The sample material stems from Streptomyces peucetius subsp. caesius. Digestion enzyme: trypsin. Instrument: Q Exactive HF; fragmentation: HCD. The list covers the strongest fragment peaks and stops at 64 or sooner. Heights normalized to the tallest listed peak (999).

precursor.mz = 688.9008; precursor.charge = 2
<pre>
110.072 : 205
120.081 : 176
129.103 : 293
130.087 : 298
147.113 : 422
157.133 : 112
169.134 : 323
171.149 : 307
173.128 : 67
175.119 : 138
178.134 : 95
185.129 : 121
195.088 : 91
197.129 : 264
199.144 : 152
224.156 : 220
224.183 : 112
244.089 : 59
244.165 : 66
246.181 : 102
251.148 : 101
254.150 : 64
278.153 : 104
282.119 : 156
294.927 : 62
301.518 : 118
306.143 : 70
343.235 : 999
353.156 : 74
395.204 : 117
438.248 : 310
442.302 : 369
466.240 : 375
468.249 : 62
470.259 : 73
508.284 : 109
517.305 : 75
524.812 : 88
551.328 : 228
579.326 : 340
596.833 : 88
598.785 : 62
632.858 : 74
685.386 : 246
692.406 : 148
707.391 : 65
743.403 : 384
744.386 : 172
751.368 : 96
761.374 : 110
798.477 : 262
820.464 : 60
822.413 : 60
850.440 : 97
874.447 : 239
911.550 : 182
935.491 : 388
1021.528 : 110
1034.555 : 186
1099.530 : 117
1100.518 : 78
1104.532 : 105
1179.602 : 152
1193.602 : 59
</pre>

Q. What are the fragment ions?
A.
  147.11 y1
  246.18 y2
  343.24 y3
  442.30 y4
  685.39 y7
  798.48 y8
  911.55 y9
  524.81 y10^2
  596.83 y12^2
  185.13 b2
  466.24 b5
  579.33 b6
  692.41 b7
  820.46 b9
  935.49 b10
  468.25 b10^2
  1034.56 b11
  129.10 y1-18
  130.09 y1-17
  254.15 b3-18
  157.13 a2
  244.17 a3
  438.25 a5
  551.33 a6
  169.13 int. VP-28
  195.09 int. GH
  197.13 int. VP
  251.15 int. HL
  282.12 int. SGH
  353.16 int. ASGH
  395.20 int. SGHL
  110.07 imm. H

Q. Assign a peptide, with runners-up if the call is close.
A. IASGHLLGADVPVK
ID confidence: 99%
Alternative assignments: none found